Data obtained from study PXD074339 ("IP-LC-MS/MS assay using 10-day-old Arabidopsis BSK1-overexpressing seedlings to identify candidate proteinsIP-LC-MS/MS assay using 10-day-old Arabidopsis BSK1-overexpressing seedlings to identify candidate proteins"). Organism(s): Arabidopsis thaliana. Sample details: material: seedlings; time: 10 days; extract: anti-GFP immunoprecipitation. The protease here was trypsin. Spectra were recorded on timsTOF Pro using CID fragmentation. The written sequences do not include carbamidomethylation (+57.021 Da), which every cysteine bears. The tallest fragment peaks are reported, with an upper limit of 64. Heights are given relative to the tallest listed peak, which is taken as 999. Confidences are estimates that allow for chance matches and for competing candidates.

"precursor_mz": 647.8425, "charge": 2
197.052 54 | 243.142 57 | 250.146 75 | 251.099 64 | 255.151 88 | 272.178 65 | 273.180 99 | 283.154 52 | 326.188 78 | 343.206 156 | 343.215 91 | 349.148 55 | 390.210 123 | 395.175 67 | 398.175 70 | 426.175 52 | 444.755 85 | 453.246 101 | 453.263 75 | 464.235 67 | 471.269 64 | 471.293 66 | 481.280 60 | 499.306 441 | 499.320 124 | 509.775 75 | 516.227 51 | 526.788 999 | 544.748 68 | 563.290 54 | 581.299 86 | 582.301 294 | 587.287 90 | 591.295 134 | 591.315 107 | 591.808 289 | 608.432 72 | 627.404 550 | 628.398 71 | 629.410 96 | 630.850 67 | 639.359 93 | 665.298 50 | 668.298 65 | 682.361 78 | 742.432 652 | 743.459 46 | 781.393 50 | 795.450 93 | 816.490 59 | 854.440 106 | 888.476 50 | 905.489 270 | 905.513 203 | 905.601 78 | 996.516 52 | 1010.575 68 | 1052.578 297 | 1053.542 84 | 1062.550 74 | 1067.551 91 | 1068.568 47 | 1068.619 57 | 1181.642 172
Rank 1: LEFYDKGVAPR - confident, 99%
Molecular formula: C60H91N15O17 | Calculated mass: 1293.6717 Da | Mass error: -1.0 ppm | Bonds covered: 8 of 10 | Observed mass: 1293.670 Da
Interpreted peaks:
197.052 54 <none> | 243.142 57 <b2> | 250.146 75 <none> | 251.099 64 <none> | 255.151 88 <y2-NH3> | 272.178 65 <y2> | 273.180 99 <none> | 283.154 52 <none> | 326.188 78 <y3-NH3> | 343.206 156 <y3> | 343.215 91 <none> | 349.148 55 <none> | 390.210 123 <b3> | 395.175 67 <none> | 398.175 70 <none> | 426.175 52 <none> | 444.755 85 <none> | 453.246 101 <y8(2+)> | 453.263 75 <none> | 464.235 67 <none> | 471.269 64 <none> | 471.293 66 <none> | 481.280 60 <none> | 499.306 441 <y5> | 499.320 124 <none> | 509.775 75 <none> | 516.227 51 <none> | 526.788 999 <y9(2+)> | 544.748 68 <none> | 563.290 54 <none> | 581.299 86 <none> | 582.301 294 <y10-H2O(2+)> | 587.287 90 <none> | 591.295 134 <y10(2+)> | 591.315 107 <none> | 591.808 289 <none> | 608.432 72 <none> | 627.404 550 <y6> | 628.398 71 <none> | 629.410 96 <none> | 630.850 67 <none> | 639.359 93 <none> | 665.298 50 <none> | 668.298 65 <b5> | 682.361 78 <none> | 742.432 652 <y7> | 743.459 46 <none> | 781.393 50 <none> | 795.450 93 <none> | 816.490 59 <none> | 854.440 106 <none> | 888.476 50 <y8-NH3> | 905.489 270 <y8> | 905.513 203 <none> | 905.601 78 <none> | 996.516 52 <none> | 1010.575 68 <none> | 1052.578 297 <y9> | 1053.542 84 <none> | 1062.550 74 <none> | 1067.551 91 <none> | 1068.568 47 <none> | 1068.619 57 <none> | 1181.642 172 <none>